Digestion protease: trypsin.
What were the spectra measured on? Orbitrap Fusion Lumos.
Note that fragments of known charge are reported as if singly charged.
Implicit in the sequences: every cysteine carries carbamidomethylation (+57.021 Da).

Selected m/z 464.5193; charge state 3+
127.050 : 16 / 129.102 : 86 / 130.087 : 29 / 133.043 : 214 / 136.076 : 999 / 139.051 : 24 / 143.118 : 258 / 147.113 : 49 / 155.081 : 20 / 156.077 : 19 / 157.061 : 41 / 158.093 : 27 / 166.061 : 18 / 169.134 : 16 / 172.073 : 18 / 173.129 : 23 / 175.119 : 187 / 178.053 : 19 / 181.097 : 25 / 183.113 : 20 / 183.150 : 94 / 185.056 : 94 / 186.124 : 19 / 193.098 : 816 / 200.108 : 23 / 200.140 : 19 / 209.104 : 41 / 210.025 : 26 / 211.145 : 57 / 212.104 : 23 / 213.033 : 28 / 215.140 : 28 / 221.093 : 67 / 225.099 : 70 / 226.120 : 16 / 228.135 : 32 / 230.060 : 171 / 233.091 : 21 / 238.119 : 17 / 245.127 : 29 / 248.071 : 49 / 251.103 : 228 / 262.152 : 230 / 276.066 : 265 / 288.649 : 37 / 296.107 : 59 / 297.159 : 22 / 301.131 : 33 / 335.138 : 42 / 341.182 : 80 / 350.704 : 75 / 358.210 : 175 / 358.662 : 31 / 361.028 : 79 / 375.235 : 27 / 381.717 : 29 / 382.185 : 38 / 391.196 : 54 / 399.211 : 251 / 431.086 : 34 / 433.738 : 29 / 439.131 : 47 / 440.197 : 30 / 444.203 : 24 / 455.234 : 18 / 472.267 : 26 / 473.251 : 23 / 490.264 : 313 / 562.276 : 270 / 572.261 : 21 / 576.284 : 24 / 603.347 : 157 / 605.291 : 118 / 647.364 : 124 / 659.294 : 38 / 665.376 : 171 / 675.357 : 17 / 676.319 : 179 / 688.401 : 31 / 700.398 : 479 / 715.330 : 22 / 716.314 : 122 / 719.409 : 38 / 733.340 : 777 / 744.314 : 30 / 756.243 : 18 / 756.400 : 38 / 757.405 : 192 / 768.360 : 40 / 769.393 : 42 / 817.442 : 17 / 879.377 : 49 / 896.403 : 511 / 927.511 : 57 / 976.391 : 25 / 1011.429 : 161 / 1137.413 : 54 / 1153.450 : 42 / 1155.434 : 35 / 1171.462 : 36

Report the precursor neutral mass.
With 1.00728 as the proton mass, (m/z − 1.00728) × 3 = 1390.536 Da.

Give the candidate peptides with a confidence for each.
GYCDYGNYHSR
Estimated confidence: very strong, 99%

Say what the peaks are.
- imm. C(cam), 133.04
- imm. Y, 136.08
- y1-NH3, 158.09
- internal GN, 172.07
- y1, 175.12
- a2, 193.10
- y3²⁺, 200.11
- b2, 221.09
- internal HS, 225.10
- y2-NH3, 245.13
- internal CD-CO, 248.07
- y2, 262.15
- internal CD, 276.07
- internal YH, 301.13
- internal YGN, 335.14
- y6-NH3²⁺, 358.66
- y3-NH3, 382.19
- y3, 399.21
- internal YCD, 439.13
- y7-NH3²⁺, 440.20
- y4, 562.28
- y5-NH3, 659.29
- y5, 676.32
- y6-H2O, 715.33
- y6-NH3, 716.31
- y6, 733.34
- y7-NH3, 879.38
- y7, 896.40
- y8, 1011.43
- y9-H2O, 1153.45
- y9, 1171.46

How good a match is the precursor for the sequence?
Compared with the calculated m/z (464.5193), the error amounts to 0.0 ppm.